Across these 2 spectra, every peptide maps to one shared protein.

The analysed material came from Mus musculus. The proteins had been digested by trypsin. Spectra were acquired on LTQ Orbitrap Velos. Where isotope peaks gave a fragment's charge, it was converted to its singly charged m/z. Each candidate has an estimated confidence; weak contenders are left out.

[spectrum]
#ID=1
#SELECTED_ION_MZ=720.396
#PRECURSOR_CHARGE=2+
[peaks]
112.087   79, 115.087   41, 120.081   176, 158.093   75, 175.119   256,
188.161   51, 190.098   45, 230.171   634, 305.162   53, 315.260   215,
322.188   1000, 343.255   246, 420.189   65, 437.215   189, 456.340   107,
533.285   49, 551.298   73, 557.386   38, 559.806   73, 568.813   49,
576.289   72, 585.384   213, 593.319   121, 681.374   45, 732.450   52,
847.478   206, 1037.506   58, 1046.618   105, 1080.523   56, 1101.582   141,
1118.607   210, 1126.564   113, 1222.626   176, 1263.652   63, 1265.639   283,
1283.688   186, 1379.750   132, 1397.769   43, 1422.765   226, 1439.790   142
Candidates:
1. (+229.16)-ILEFDRDFR, 99%
Annotated peaks:
y(1): 175.119
y(2): 322.188
y(3): 437.215
y(4): 593.319
b(1): 343.255
b(2): 456.340
b(3): 585.384
b(4): 732.450
b(5): 847.478
b(7): 1118.607
b(7)++: 559.806
y(1)-NH3: 158.093
y(2)-NH3: 305.162
y(3)-NH3: 420.189
y(4)-NH3: 576.289
y(8)-NH3: 1080.523
b(7)-NH3: 1101.582
b(7)-NH3++: 551.298
a(1): 315.260
a(3): 557.386
precursor: 1439.790
imm(R-NH3): 112.087
imm(F): 120.081
intact tag: 230.171

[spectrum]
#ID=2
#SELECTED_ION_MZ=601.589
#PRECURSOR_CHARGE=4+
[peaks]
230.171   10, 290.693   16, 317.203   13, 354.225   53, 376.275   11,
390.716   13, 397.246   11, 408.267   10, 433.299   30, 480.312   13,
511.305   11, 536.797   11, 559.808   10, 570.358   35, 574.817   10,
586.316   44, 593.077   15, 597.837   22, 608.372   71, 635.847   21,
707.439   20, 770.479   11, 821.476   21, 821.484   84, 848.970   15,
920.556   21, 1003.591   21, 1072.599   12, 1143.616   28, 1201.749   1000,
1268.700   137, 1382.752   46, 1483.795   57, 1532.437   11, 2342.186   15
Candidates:
1. (+229.16)-HLQVNVTNPVQC(+71.04)SLHGK(+229.16), 99%
Annotated peaks:
y(1): 376.275
y(2): 433.299
y(3): 570.358
y(5): 770.479
y(7)++: 536.797
y(9): 1268.700
y(10): 1382.752
y(11): 1483.795
b(2): 480.312
b(3): 608.372
b(4): 707.439
b(4)++: 354.225
b(5): 821.484
b(6): 920.556
b(7)++: 511.305
b(7)-H2O: 1003.591
b(8)-NH3++: 559.808
intact tag: 230.171

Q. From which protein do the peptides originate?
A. Unconventional myosin-Id (Myo1d, Q5SYD0).

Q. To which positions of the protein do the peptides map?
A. ILEFDRDFR (496-504), HLQVNVTNPVQCSLHGK (959-975).

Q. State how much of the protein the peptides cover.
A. Residue count: 26 covered of 1006 total (3%).